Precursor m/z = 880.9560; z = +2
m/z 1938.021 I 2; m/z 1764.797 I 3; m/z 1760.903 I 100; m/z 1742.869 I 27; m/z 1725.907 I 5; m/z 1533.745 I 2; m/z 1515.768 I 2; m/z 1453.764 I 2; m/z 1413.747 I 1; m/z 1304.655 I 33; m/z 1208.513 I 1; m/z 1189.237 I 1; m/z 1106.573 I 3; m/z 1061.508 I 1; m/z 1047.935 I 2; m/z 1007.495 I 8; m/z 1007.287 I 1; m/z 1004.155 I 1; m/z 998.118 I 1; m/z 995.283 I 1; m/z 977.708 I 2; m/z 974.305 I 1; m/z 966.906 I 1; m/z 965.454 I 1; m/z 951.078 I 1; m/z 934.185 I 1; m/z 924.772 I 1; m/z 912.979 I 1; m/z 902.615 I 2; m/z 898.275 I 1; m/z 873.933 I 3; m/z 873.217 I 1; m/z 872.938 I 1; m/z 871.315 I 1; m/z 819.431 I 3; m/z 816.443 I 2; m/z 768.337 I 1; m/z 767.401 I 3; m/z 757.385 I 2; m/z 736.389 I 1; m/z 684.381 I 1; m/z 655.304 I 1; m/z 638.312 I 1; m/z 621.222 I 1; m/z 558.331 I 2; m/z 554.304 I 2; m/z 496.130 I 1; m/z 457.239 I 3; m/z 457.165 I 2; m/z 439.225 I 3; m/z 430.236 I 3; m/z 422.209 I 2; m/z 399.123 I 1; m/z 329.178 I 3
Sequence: QVTQPTVGMNFKTPRG
Probability: 99%
Alternatives: n/a
Mods: none
Formula: C76H125N23O23S
Calculated mass: 1759.9039 Da
Bond coverage: 9 of 15
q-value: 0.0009
Protein: Small ribosomal subunit protein eS17 (Rps17, P63276)
Protein positions: 118-133
Order not shown by the fragments: Q1-V2, G8-M9, N10-F11, T13-G16
Fragment assignments: 329.178 is b3, 430.236 is y4, 439.225 is b4-H2O, 457.239 is b4, 554.304 is b5, 558.331 is y5, 638.312 is b6-NH3, 736.389 is b7-H2O, 767.401 is y14++, 819.431 is y7, 1007.495 is y9, 1106.573 is y10, 1304.655 is y12, 1515.768 is y14-H2O, 1533.745 is y14, 1760.903 is p

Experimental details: The biological source of the sample is Mus musculus. The analysis was done without digesting the sample with a protease. Instrument: timsTOF Pro.